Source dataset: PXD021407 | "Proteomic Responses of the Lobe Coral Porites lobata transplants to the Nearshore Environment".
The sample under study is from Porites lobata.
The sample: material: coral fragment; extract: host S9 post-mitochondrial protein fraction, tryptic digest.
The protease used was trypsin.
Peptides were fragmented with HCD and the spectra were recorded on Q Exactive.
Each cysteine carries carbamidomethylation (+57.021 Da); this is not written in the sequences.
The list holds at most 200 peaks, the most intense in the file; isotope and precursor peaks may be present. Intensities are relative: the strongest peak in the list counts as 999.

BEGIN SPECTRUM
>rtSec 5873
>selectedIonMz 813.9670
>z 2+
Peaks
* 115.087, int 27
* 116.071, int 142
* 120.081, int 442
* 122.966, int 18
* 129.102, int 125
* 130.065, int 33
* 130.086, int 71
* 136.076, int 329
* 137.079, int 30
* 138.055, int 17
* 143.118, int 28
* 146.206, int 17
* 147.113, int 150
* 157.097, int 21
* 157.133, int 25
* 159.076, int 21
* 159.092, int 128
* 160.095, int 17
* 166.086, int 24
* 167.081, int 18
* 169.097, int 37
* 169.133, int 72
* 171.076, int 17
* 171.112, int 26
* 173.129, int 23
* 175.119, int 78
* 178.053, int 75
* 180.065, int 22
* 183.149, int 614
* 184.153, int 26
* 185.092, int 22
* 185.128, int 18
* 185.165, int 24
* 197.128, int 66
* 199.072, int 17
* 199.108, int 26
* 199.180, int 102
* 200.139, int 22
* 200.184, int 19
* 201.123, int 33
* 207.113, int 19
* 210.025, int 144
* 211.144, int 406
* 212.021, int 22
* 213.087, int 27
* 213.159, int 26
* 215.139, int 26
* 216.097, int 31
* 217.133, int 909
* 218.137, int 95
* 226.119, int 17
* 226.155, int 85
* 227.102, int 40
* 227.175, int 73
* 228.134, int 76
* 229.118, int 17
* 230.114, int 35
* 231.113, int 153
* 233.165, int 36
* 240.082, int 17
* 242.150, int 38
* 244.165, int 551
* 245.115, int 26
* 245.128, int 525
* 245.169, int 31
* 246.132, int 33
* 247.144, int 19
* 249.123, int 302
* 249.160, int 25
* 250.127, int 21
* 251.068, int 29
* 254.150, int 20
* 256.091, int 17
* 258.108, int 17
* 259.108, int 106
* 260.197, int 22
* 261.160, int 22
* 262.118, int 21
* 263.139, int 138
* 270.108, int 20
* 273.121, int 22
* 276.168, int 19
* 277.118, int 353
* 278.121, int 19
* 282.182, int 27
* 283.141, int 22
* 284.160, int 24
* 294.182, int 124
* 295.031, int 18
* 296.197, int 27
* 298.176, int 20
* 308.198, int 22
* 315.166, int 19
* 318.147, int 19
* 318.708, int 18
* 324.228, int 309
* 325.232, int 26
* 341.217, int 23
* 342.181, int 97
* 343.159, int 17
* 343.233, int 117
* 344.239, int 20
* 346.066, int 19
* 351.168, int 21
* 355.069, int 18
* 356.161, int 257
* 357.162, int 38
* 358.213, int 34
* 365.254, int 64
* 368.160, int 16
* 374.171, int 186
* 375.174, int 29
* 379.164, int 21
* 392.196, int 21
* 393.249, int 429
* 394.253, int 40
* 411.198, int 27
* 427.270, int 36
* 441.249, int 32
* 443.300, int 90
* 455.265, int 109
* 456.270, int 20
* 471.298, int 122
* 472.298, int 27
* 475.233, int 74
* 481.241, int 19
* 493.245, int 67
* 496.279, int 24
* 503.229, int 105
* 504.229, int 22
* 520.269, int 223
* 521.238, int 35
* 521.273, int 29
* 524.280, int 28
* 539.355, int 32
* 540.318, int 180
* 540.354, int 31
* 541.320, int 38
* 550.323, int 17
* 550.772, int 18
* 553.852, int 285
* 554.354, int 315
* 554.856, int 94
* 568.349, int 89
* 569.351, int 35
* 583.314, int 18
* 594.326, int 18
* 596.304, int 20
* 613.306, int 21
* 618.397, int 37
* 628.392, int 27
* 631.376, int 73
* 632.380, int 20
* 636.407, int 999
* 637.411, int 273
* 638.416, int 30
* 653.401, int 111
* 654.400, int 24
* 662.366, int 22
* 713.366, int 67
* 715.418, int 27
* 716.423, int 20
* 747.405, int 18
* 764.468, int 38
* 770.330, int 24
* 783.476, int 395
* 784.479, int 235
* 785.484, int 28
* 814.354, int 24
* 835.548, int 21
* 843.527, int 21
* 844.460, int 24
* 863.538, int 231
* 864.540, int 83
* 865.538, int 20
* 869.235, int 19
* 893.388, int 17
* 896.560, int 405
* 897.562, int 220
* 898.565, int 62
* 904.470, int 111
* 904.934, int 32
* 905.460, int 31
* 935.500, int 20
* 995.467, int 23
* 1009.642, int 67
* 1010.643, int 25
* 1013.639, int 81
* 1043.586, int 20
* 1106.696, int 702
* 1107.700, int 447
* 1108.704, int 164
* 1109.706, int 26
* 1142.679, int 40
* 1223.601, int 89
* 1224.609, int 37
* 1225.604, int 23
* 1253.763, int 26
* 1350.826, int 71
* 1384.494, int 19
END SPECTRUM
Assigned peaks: 147.113 -> y1 | 244.165 -> y2 | 343.233 -> y3 | 539.355 -> y5 | 636.407 -> y6 | 783.476 -> y7 | 896.560 -> y8 | 1009.642 -> y9 | 1106.696 -> y10 | 553.852 -> y10^2 | 1253.763 -> y11 | 1350.826 -> y12 | 277.118 -> b2 | 374.171 -> b3 | 521.238 -> b4 | 844.460 -> b7 | 129.102 -> y1-H2O | 130.086 -> y1-NH3 | 226.155 -> y2-H2O | 259.108 -> b2-H2O | 356.161 -> b3-H2O | 503.229 -> b4-H2O | 713.366 -> b6-H2O | 249.123 -> a2 | 493.245 -> a4 | 169.133 -> PV-CO internal | 183.149 -> PI-CO internal | 197.128 -> PV internal | 199.180 -> IL-CO internal | 211.144 -> PI internal | 217.133 -> FP-CO internal | 227.175 -> IL internal | 233.165 -> LF-CO internal | 245.128 -> FP internal | 261.160 -> LF internal | 294.182 -> PPV internal | 296.197 -> PVV internal | 324.228 -> PIL internal | 342.181 -> PFP internal | 358.213 -> FPI internal | 392.196 -> FPF internal | 393.249 -> PPVV internal | 441.249 -> FPPV internal | 455.265 -> PFPI internal | 471.298 -> FPIL internal | 568.349 -> PFPIL internal | 715.418 -> PFPILF internal | 120.081 -> Imm-F | 184.153 -> PI-CO internal isotope | 200.184 -> IL-CO internal isotope | 218.137 -> FP-CO internal isotope | 245.169 -> y2 isotope | 246.132 -> FP internal isotope | 250.127 -> a2 isotope | 278.121 -> b2 isotope | 325.232 -> PIL internal isotope | 344.239 -> y3 isotope | 357.162 -> b3-H2O isotope | 375.174 -> b3 isotope | 394.253 -> PPVV internal isotope | 456.270 -> PFPI internal isotope | 472.298 -> FPIL internal isotope | 504.229 -> b4-H2O isotope | 554.354 -> y10^2 isotope | 554.856 -> y10^2 2nd isotope | 569.351 -> PFPIL internal isotope | 637.411 -> y6 isotope | 638.416 -> y6 2nd isotope | 716.423 -> PFPILF internal isotope | 784.479 -> y7 isotope | 785.484 -> y7 2nd isotope | 897.562 -> y8 isotope | 898.565 -> y8 2nd isotope | 1010.643 -> y9 isotope | 1107.700 -> y10 isotope | 1108.704 -> y10 2nd isotope | 1109.706 -> y10 3rd isotope
Leading candidate: EFPFPILFPPVVPK
Confidence: 0.99
Calculated mass: 1625.9221 Da
Share of listed intensity explained: 71%
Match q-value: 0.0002
Protein: phosphoglycerate mutase (2,3-diphosphoglycerate-independent) (PLOB_00025406, A0ABN8NUB7)
Residues: 303-316
Species: Porites lobata
Residues whose order the peaks leave open: E1-F2, P10-V11